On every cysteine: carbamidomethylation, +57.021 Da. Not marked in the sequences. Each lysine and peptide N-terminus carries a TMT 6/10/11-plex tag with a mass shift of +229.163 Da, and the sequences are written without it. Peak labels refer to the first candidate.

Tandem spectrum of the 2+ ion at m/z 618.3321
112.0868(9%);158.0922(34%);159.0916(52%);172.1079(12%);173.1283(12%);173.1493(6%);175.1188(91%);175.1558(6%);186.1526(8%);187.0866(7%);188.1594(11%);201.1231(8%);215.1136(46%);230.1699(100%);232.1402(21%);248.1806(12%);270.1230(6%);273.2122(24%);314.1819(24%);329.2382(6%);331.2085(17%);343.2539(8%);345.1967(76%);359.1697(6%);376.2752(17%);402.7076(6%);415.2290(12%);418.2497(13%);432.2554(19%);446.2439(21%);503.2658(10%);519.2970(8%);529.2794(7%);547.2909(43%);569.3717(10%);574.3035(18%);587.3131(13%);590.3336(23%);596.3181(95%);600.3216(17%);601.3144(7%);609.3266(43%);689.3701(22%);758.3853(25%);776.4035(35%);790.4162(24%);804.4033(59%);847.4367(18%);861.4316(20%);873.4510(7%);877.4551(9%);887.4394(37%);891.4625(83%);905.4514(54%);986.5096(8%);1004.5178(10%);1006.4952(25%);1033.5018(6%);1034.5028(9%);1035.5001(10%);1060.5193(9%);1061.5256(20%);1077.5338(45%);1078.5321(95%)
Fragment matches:
112.0868 → Imm-R-NH3
158.0922 → y1-NH3
159.0916 → Imm-W
173.1283 → int. TV-CO
175.1188 → y1
201.1231 → int. TV
215.1136 → y2-NH3
230.1699 → cleaved tag
232.1402 → y2
314.1819 → y3-NH3
331.2085 → y3
345.1967 → b1
359.1697 → int. TAW
415.2290 → y4-NH3
418.2497 → a2
432.2554 → y4
446.2439 → b2
519.2970 → a3
529.2794 → b3-H2O
547.2909 → b3
600.3216 → b4-H2O
601.3144 → y5-NH3
609.3266 → precursor-H2O^2
689.3701 → y6
790.4162 → y7
804.4033 → b5
873.4510 → y8-H2O
877.4551 → a6
887.4394 → b6-H2O
891.4625 → y8
905.4514 → b6
986.5096 → b7-H2O
1004.5178 → b7
Match: DTTAWTVGR
Confidence: 99%
Close rivals: n/a
Monoisotopic mass: 1234.6509 Da; Error: -1.0 ppm; Bonds covered: 7 of 8; Protein match: Importin subunit beta-1 (Kpnb1, P70168); Residues: 426-434; Taxon: Mus musculus; Observed mass: 1234.650 Da

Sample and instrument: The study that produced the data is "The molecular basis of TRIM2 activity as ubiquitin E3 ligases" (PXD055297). Species listed for the study: Homo sapiens and Mus musculus. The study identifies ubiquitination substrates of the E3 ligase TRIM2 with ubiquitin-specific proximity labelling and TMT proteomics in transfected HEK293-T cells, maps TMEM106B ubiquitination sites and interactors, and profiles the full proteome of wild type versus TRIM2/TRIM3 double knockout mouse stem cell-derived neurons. The sample: method: TMT isobaric labelling, high pH reversed-phase fractionation, nanoLC-MS/MS DDA; fraction: fraction 10. enzyme=trypsin. MS2 fragmentation method: HCD.